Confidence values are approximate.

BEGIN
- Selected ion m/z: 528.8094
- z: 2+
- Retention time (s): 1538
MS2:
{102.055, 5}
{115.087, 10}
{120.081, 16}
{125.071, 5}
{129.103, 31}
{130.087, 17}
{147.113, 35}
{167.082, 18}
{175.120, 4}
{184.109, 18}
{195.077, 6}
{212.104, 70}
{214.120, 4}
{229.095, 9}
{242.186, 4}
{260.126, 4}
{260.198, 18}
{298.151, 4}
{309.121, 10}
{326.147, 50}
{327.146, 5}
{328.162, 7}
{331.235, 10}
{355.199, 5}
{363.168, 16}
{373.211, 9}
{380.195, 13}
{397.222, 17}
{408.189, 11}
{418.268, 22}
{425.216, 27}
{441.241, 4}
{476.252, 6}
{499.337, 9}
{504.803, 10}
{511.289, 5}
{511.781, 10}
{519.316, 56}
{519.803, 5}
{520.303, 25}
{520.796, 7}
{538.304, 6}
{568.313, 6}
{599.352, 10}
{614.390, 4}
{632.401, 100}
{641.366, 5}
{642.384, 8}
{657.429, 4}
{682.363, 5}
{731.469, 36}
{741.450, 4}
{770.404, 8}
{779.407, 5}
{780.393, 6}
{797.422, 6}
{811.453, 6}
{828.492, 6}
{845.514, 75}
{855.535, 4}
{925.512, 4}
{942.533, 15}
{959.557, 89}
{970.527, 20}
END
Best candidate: PNNVLTSALK, very high
Modified residues: none | Monoisotopic mass: 1055.5975 Da | Precursor error: +6.4 ppm | Share of listed intensity explained: 76% | Bonds covered: 9 of 9 | Observed mass: 1055.604 Da | Peptide ends: one end was not made by the enzyme
Peak labels:
| m/z | ion |
|---|---|
| 129.103 | y1-H2O |
| 130.087 | y1-NH3 |
| 147.113 | y1 |
| 184.109 | a2 |
| 195.077 | b2-NH3 |
| 212.104 | b2 |
| 214.120 | internal NV |
| 229.095 | internal NN |
| 242.186 | y2-H2O |
| 260.126 | internal TSA |
| 260.198 | y2 |
| 298.151 | a3 |
| 309.121 | b3-NH3 |
| 326.147 | b3 |
| 328.162 | internal NNV |
| 331.235 | y3 |
| 373.211 | internal LTSA |
| 397.222 | a4 |
| 408.189 | b4-NH3 |
| 418.268 | y4 |
| 425.216 | b4 |
| 519.316 | y5 |
| 519.803 | prec-H2O++ |
| 538.304 | b5 |
| 614.390 | y6-H2O |
| 632.401 | y6 |
| 731.469 | y7 |
| 779.407 | b8-H2O |
| 780.393 | b8-NH3 |
| 797.422 | b8 |
| 828.492 | y8-NH3 |
| 845.514 | y8 |
| 942.533 | y9-NH3 |
| 959.557 | y9 |

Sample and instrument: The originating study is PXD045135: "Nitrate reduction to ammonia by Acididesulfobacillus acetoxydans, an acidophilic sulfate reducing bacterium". Sample: Acididesulfobacillus acetoxydans. Sample details: strain: DSM 29876; material: cells; medium: anoxic basal medium with glycerol and yeast extract; time: mid-exponential phase; treatment: sulfate as electron acceptor (20 mM sulfate). Protein digestion was performed with trypsin. The fragmentation method was HCD, and the measurements were made on Orbitrap Exploris 480.